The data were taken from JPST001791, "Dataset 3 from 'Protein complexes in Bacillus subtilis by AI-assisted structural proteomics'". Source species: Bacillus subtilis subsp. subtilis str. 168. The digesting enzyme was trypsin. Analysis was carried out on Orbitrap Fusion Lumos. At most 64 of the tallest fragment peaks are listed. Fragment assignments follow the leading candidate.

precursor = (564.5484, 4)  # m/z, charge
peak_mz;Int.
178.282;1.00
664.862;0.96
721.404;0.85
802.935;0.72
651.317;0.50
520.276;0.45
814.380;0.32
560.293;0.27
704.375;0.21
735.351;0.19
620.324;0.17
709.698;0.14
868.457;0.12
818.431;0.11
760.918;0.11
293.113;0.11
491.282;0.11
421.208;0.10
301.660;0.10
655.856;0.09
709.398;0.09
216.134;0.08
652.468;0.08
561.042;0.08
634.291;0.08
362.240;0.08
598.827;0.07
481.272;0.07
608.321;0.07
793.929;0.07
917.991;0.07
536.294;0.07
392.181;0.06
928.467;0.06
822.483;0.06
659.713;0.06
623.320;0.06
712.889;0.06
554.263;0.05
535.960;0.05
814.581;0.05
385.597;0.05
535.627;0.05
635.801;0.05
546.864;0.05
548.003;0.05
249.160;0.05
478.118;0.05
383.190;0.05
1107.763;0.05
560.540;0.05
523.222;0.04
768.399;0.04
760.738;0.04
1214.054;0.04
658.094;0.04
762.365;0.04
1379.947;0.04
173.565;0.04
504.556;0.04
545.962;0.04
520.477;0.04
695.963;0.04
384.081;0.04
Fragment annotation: 362.240: y3 +SKK | 491.282: y4 +E | 620.324: y5 +E | 735.351: y6 +D | 608.321: y10²⁺ | 664.862: y11²⁺ +I | 721.404: y12²⁺ +I | 481.272: y12³⁺ | 802.935: y13²⁺ +Y | 535.627: y13³⁺ | 868.457: y14²⁺ +M | 917.991: y15²⁺ +V | 709.698: y17³⁺ +YE | 421.208: b3 +KYE | 520.276: b4 +V | 651.317: b5 +M | 814.380: b6 +Y | 598.827: b9²⁺ +IIR | 704.375: b11²⁺ +PN | 760.918: b12²⁺ +I | 818.431: b13²⁺ +D | 545.962: b13³⁺ | 301.660: y5-H2O²⁺ | 655.856: y11-H2O²⁺ | 712.889: y12-NH3²⁺ | 793.929: y13-H2O²⁺ | 634.291: b5-NH3 | 623.320: a5 | 560.293: precursor-NH3⁴⁺ | 216.134: SK internal | 293.113: YE internal | 392.181: YEV internal | 523.222: YEVM internal | 535.960: y13³⁺ iso1 | 536.294: y13³⁺ iso2 | 560.540: precursor-NH3⁴⁺ iso1
Peptide: KYEVMYIIRPNIDEESKK
Assignment confidence: almost certain
Modifications: none
Molecular formula: C101H163N25O31S
Calculated mass: 2254.1668 Da
Precursor mass error: -1.0 ppm
Protein match: Small ribosomal subunit protein bS6 (rpsF, P21468)
Protein positions: 3-20
Species: Bacillus subtilis
Observed mass: 2254.164 Da